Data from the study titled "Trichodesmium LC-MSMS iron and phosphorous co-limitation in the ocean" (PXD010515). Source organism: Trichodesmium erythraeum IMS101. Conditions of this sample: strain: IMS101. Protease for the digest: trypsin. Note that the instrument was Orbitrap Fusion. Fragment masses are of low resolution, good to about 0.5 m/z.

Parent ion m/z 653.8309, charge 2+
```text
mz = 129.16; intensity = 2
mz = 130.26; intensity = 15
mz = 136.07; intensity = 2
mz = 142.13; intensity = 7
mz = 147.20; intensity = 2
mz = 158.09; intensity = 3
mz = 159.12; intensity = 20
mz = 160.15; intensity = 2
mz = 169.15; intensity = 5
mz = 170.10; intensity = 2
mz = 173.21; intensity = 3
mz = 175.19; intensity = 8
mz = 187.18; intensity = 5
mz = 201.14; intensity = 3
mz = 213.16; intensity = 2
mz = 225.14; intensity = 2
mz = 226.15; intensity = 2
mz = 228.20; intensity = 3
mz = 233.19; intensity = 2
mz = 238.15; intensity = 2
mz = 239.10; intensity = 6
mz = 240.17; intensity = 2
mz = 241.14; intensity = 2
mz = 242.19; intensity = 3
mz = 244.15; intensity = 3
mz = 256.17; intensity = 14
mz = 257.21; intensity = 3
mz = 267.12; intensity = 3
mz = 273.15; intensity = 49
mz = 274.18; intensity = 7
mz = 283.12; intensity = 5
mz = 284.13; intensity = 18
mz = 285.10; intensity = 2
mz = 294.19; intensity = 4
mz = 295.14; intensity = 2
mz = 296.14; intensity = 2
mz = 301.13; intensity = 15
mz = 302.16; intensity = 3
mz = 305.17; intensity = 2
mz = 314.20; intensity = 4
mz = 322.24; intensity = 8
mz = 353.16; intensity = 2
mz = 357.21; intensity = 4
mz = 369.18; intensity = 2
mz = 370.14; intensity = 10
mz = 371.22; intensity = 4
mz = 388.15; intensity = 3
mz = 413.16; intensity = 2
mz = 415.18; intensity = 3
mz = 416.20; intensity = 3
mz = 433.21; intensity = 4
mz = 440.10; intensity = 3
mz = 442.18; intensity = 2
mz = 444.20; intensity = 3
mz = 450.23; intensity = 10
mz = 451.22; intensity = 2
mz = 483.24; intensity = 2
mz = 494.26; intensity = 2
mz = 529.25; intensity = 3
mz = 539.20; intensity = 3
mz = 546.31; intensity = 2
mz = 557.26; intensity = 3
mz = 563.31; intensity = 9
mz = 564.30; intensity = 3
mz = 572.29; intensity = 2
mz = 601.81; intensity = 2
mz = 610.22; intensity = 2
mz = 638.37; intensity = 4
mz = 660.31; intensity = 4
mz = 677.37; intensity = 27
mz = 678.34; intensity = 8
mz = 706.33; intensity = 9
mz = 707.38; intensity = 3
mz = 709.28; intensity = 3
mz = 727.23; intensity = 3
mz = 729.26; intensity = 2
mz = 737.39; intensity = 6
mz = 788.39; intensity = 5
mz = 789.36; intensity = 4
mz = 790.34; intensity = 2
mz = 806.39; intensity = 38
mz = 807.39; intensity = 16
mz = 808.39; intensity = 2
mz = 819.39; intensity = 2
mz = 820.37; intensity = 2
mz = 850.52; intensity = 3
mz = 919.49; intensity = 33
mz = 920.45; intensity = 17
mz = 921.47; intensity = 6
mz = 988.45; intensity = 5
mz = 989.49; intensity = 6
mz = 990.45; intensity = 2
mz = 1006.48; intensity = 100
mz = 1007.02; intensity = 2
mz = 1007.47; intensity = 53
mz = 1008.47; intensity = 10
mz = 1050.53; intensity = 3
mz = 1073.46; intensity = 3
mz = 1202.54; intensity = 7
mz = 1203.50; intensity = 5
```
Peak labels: 158.09 y1-NH3, 159.12 Imm-W, 175.19 y1, 273.15 a2, 283.12 b2-H2O, 284.13 b2-NH3, 301.13 b2, 305.17 y2-NH3, 322.24 y2, 370.14 b3-H2O, 388.15 b3, 433.21 y3-NH3, 450.23 y3, 451.22 y3 iso1, 483.24 b4-H2O, 546.31 y4-NH3, 563.31 y4, 564.30 y4 iso1, 660.31 y5-NH3, 677.37 y5, 678.34 y5 iso1, 727.23 b6-NH3, 788.39 y6-H2O, 806.39 y6, 807.39 y6 iso1, 919.49 y7, 920.45 y7 iso1, 988.45 y8-H2O, 989.49 y8-NH3, 990.45 y8-NH3 iso1, 1006.48 y8
Peptide call: NWSLENLQFR
Match confidence: 0.99
Molecular formula: C59H87N17O17
Calculated mass: 1305.6466 Da
Explained intensity: 60%
Bond coverage: 8 of 9
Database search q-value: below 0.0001
Species: Trichodesmium erythraeum
Order not shown by the fragments: N1-W2